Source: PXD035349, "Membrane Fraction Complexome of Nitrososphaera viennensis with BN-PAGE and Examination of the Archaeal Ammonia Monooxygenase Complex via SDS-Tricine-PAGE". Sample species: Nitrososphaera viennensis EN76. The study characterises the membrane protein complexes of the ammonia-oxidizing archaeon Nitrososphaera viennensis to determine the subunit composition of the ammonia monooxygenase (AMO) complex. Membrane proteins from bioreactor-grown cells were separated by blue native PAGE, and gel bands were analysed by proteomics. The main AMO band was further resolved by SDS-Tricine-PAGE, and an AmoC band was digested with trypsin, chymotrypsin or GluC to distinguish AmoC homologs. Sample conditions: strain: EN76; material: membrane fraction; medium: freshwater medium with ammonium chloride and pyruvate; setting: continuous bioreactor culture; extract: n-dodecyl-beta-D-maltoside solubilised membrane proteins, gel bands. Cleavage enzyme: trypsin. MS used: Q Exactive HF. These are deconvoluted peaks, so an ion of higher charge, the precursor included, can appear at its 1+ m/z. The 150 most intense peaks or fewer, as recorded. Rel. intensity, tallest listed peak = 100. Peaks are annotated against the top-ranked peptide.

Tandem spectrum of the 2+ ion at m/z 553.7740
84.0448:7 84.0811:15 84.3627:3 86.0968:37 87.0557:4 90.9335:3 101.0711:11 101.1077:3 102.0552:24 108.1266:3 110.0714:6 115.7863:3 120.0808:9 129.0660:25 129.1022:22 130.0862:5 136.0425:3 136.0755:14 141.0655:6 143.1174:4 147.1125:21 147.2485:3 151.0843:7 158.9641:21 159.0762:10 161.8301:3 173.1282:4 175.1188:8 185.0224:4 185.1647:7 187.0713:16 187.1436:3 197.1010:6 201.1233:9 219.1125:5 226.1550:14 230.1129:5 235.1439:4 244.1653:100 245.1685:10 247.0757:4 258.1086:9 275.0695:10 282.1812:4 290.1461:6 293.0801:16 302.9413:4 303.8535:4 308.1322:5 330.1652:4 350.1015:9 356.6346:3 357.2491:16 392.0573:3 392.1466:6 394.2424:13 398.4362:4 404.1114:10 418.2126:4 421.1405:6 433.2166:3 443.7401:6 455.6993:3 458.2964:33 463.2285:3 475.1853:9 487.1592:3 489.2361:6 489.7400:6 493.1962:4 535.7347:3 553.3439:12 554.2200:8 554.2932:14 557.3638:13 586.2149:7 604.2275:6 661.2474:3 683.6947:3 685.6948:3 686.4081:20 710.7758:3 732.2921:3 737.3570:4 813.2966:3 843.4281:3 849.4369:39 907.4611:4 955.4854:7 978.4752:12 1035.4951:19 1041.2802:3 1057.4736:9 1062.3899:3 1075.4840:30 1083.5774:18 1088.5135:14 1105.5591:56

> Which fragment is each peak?
84.0448 -> imm(E-H2O), 84.0811 -> imm(K-NH3), 86.0968 -> imm(L/I), 101.0711 -> a2, 101.1077 -> imm(K), 102.0552 -> imm(E), 129.0660 -> b2, 129.1022 -> y1-H2O, 130.0862 -> y1-NH3, 147.1125 -> y1, 226.1550 -> y2-H2O, 230.1129 -> a3, 244.1653 -> y2, 245.1685 -> y2 iso1, 258.1086 -> b3, 330.1652 -> internal-EVT, 350.1015 -> internal-GEM[Dioxidation], 357.2491 -> y3, 392.1466 -> internal-M[Dioxidation]EV, 421.1405 -> b4, 458.2964 -> y4, 489.7400 -> y8²⁺, 493.1962 -> internal-M[Dioxidation]EVT, 557.3638 -> y5, 686.4081 -> y6, 732.2921 -> b7-H2O, 849.4369 -> y7, 978.4752 -> y8, 1035.4951 -> y9

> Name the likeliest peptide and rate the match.
AGEM[Dioxidation]EVTLPK
Confidence: 90%
Close rivals: none close